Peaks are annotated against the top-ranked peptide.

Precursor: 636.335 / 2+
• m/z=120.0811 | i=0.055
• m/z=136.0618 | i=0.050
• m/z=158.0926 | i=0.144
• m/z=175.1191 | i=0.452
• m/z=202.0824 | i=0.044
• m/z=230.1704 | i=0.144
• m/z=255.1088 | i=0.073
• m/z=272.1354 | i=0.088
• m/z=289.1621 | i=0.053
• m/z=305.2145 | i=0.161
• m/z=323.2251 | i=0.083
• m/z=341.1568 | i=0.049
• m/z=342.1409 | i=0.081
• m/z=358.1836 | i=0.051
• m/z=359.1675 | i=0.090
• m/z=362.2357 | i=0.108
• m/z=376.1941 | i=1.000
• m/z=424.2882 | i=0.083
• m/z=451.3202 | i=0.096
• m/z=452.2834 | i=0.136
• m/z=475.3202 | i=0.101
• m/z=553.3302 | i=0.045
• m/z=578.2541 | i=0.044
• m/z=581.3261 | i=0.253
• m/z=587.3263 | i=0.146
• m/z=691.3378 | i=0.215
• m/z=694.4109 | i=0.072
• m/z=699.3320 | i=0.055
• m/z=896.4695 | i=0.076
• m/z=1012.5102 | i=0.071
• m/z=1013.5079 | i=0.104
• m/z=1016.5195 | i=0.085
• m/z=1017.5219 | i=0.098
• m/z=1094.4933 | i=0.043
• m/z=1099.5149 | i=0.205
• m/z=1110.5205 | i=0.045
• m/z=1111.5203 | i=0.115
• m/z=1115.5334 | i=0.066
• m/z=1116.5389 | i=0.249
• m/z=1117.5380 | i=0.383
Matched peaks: 175.12: y1 +R; 289.16: y2 +N; 376.19: y3 +S; 578.25: y5 +SD; 691.34: y6 +I; 452.28: b1 +[TMTpro]-F; 581.33: b2 +E; 694.41: b3 +I; 896.47: b5 +SD; 158.09: y1-NH3; 272.14: y2-NH3; 358.18: y3-H2O; 359.17: y3-NH3; 424.29: a1; 553.33: a2; 202.08: int SN; 120.08: Imm-F; 305.21: intact tag
Proposed sequence: [TMTpro]-FEISDSNR, 99%
PTMs: a TMTpro tag on the N-terminus
Explained intensity: 56%
Cleavages seen: 6 of 7
Protein: Sialoadhesin (Siglec1, Q62230)

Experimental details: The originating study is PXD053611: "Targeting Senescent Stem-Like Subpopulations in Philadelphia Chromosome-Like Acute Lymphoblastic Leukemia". Sample origin: Mus musculus. Conditions of this sample: run type: fraction series; material: leukemia cells from xenograft; health: CRLF2-rearranged Ph-like B-cell acute lymphoblastic leukemia; treatment: ruxolitinib in vivo; extract: TiO2 phosphopeptide enrichment; mixed channels: ruxolitinib 0, 3, 7, 28, 56 days in two xenograft models; fraction: 11. Proteolysis was carried out with trypsin. Spectra were acquired by HCD fragmentation; the instrument was Q Exactive HF.